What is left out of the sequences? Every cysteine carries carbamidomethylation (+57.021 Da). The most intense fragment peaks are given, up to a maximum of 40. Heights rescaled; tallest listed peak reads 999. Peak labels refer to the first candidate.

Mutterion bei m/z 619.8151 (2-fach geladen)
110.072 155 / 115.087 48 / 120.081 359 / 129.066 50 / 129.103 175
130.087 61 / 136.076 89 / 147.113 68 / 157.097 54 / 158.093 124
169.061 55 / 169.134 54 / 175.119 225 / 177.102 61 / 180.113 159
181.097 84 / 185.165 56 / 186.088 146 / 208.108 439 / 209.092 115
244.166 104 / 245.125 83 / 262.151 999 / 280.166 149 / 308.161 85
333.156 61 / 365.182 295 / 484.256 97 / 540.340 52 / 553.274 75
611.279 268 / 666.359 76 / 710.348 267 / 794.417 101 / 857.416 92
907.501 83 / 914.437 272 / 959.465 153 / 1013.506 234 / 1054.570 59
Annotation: 262.151 y2, 208.108 b2-H2O, 120.081 immonium F, 365.182 b4-NH3, 914.437 y8, 611.279 y5, 710.348 y6, 1013.506 y9, 175.119 y1, 129.103 VG-CO internal, 959.465 b9-H2O, 158.093 y1-NH3, 209.092 b2-NH3, 857.416 y7, 308.161 b3-NH3, 245.125 y2-NH3, 157.097 VG internal
Assignment: QPVGFVSFDSR, probability 0.99
Elemental formula: C56H83N15O17 | Theoretical neutral mass: 1237.6091 Da | Share of listed intensity explained: 69% | Backbone bonds with an ion: 7 of 10 | Organism: Mus musculus | Precursor neutral mass: 1237.616 Da | Residues the ladder does not order: Q1-P2, S7-D9
Probably co-isolated: GQFLQLSQYR, 2+, precursor 620.33. Ions: 186.088 b2, 333.156 b3, 553.274 y4, 666.359 y5, 794.417 y6, 907.501 y7, 1054.570 y8

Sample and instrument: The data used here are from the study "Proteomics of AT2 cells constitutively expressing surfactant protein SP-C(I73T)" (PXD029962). Taxon: Mus musculus. Experimental condition: strain: C57BL/6J; material: isolated lung alveolar type 2 cells; genotype: Sftpc I73T knock-in (I73T/CreERT). Enzymatic digestion was performed using trypsin. MS2 spectra: HCD, acquired on Q Exactive HF.